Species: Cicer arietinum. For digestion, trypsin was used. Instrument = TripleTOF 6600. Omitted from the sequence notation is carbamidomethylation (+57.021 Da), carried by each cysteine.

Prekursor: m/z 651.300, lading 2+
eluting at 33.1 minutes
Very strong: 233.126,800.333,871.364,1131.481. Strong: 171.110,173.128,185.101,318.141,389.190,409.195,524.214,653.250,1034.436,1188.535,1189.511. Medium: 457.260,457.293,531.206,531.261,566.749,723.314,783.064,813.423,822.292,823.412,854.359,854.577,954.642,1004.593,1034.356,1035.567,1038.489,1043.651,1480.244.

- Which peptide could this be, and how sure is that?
  IGPYAFEDMMK 99%

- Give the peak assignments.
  {"171.110": "b2", "318.141": "internal-GPY", "409.195": "y3", "524.214": "y4", "800.333": "y6", "871.364": "y7", "1034.436": "y8", "1131.481": "y9"}